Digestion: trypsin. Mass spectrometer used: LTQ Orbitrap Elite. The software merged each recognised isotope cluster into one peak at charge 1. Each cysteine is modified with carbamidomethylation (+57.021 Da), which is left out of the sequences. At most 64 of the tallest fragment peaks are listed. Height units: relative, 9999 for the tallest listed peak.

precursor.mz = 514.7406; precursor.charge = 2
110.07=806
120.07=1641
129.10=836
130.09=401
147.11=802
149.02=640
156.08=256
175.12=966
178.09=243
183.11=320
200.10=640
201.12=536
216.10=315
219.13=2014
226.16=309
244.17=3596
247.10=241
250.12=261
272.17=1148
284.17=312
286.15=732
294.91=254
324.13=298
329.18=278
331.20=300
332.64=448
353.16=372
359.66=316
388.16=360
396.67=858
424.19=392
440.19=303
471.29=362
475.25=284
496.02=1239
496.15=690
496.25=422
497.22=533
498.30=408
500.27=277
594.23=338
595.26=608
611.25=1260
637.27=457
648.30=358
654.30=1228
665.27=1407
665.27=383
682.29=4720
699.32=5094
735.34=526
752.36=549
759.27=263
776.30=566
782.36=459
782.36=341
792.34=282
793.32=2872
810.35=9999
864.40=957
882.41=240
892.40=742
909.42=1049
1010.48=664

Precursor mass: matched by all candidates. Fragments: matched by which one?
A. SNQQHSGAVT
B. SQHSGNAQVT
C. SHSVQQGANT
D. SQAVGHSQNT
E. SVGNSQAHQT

Result: B, SQHSGNAQVT. Count the b and y ions that match: 6 for A, 9 for B, 2 for C, 3 for D and 2 for E.

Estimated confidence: secure
Peak identities:
120.07 y1 +T
219.13 y2 +V
216.10 b2 +SQ
353.16 b3 +H
440.19 b4 +S
611.25 b6 +GN
682.29 b7 +A
810.35 b8 +Q
909.42 b9 +V
201.12 y2-H2O
329.18 y3-H2O
594.23 b6-NH3
665.27 b7-NH3
332.64 b7-H2O 2+
792.34 b8-H2O
793.32 b8-NH3
396.67 b8-H2O 2+
892.40 b9-NH3
654.30 a7
782.36 a8
200.10 int(AQ)
110.07 immonium H